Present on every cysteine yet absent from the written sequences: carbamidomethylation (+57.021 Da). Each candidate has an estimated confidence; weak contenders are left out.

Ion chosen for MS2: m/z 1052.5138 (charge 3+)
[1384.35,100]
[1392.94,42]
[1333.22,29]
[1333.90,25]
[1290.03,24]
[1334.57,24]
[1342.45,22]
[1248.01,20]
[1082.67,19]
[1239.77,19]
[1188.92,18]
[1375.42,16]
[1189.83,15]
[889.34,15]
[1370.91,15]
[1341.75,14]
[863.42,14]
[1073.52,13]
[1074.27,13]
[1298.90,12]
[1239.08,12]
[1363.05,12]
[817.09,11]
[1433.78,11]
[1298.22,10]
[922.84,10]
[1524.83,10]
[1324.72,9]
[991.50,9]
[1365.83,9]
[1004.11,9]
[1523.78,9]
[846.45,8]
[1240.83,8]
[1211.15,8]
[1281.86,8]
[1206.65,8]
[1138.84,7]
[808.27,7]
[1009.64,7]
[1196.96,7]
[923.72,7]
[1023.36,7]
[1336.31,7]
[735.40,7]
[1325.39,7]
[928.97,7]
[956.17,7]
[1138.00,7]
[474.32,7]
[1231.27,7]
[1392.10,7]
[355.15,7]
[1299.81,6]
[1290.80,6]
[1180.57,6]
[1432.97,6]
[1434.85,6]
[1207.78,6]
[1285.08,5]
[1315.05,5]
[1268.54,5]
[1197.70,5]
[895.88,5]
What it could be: {"[Acetyl]-SGSVTSTTTETRLCPSNQGSAKKYRPWN": 0.90}
Mods: acetylation on the N-terminus; Molecular formula: C132H211N41O47S; Calculated monoisotopic mass: 3154.5102 Da; Precursor mass error: +3.0 ppm; Explained intensity: 27%; Source protein: Probable low-specificity L-threonine aldolase (gly1, O13940); Position in protein: 2-29; Precursor neutral mass: 3154.520 Da
Annotated peaks: b4-H2O 355.15, b5 474.32, y5 735.40, y14 2+ 817.09, y6-NH3 or b9-H2O 846.45, y6 863.42, y7 991.50, b19 2+ 1004.11, y27 3+ 1009.64, y20 2+ 1196.96, y10 1206.65, y10 13C 1207.78, b23 2+ 1211.15, y21 2+ 1248.01, y22 2+ 1298.22, y11 1334.57, y23 2+ 1341.75, b25 2+ 1370.91, y24 2+ 1392.10, b14 1523.78, b14 13C 1524.83

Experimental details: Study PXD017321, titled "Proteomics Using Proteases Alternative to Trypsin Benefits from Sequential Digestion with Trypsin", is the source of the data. Organism(s): Schizosaccharomyces pombe OY26. Acquisition details: instrument LTQ Orbitrap Elite, fragmentation CID. Fragment tolerance: 0.5 m/z.